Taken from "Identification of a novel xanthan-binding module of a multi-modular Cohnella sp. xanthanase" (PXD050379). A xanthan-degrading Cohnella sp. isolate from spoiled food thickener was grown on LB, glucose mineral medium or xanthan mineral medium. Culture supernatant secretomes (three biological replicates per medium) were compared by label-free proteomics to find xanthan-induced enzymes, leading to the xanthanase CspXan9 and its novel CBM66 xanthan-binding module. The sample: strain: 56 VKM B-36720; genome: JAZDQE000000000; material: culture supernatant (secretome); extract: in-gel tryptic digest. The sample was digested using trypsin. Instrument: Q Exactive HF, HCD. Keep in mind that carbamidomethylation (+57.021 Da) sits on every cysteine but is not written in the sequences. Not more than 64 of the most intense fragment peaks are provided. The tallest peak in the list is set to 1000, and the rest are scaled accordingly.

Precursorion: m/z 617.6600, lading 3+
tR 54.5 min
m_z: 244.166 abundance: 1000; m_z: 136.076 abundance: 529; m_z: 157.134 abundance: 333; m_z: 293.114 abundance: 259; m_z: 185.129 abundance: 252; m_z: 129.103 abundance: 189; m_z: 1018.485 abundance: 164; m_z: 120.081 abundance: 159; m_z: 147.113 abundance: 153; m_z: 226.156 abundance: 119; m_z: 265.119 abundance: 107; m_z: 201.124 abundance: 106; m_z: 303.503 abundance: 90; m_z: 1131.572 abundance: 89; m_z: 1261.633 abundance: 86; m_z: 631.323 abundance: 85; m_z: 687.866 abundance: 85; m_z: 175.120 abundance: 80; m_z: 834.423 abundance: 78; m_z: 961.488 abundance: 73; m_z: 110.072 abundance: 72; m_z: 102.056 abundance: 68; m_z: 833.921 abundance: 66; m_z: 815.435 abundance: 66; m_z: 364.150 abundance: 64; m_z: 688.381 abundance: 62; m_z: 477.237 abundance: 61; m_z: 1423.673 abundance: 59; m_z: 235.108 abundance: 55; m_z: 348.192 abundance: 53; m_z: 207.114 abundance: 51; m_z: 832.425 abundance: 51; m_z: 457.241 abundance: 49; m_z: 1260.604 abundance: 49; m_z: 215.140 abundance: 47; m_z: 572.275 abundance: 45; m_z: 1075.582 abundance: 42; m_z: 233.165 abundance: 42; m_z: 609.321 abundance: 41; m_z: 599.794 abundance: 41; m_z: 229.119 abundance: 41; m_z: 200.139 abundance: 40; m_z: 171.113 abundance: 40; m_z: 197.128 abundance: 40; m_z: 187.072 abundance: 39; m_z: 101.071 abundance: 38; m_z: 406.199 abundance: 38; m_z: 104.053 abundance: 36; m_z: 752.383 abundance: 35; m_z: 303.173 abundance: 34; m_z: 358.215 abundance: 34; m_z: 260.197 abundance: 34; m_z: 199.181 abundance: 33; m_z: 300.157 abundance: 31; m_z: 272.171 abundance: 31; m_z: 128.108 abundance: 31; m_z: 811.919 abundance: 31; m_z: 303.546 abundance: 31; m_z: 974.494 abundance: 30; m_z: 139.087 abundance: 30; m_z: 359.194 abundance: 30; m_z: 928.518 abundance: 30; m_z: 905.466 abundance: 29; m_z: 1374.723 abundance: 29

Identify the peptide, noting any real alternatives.
  LAYEIGEFLDNKVDPK, probability 0.99

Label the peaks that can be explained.
102.056 imm E, 120.081 imm F, 129.103 y1-H2O, 136.076 imm Y, 147.113 y1, 157.134 a2, 171.113 internal IG, 185.129 b2, 187.072 internal GE, 201.124 internal LD-CO, 207.114 internal AY-CO, 226.156 y2-H2O, 229.119 internal LD, 235.108 internal AY, 244.166 y2, 265.119 internal YE-CO, 293.114 internal YE, 300.157 internal EIG, 348.192 b3, 359.194 y3, 364.150 internal AYE, 406.199 internal YEI, 457.241 internal DNKV, 477.237 b4, 631.323 y11 2+, 687.866 y12 2+, 752.383 y13 2+, 815.435 y7, 833.921 y14 2+, 834.423 y14 2+ 13C, 928.518 y8, 1075.582 y9, 1261.633 y11, 1374.723 y12

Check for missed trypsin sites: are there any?
Cleavage did not occur after K12; the total is 1.

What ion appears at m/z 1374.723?
For m/z 1374.723, the assignment is y12: the last 12 residues (IGEFLDNKVDPK), charge 1+.